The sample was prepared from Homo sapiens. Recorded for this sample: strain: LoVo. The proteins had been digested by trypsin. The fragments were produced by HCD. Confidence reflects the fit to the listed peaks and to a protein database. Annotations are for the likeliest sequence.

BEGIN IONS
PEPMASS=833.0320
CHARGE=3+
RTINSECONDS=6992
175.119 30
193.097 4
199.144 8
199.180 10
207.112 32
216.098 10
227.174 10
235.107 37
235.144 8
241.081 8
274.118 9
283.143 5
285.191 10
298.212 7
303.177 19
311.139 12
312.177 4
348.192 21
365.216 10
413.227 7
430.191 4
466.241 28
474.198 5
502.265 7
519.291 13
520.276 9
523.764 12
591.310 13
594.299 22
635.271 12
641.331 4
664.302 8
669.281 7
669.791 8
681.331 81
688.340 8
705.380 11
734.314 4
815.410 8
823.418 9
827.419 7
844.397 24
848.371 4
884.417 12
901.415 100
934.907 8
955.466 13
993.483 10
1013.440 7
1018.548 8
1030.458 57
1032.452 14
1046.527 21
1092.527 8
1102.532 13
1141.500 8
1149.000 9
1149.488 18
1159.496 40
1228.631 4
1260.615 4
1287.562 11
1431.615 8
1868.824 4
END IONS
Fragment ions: y1 at 175.119; y2 at 303.177; y3 at 466.241; y4 at 594.299; y5 at 681.331; y6 at 844.397; y7 at 901.415; y8 at 1030.458; y9 at 1159.496; y10 at 1287.562; y12 at 1431.615; b2 at 235.107; b3 at 348.192; b4 at 519.291; b11²⁺ at 669.791; b12²⁺ at 734.314; y5-NH3 at 664.302; y8-NH3 at 1013.440; y9-H2O at 1141.500; y10-H2O²⁺ at 635.271; b4-NH3 at 502.265; b5-NH3 at 688.340; b6-NH3 at 848.371; a2 at 207.112; int(SQ) at 216.098; int(IK[+43.0058]) at 285.191
Candidates:
* SFIK[+43.0058]WC[+57.0215]NSGSQEEGYSQYQR 0.65
* [+43.0058]-SFIKWC[+57.0215]NSGSQEEGYSQYQR 0.30
Protein match: THO complex subunit 7 (THOC7, Q6I9Y2)
Residues: 33-52
Protein's organism: Homo sapiens
Observed mass: 2496.074 Da
Another precursor seems to contribute: VVGSDAVDSGTC[+57.0215]SSAFAGWEVHTR (3+), giving b2 at 199.144; y3 at 413.227; y5 at 641.331; y6 at 827.419; y11 at 1260.615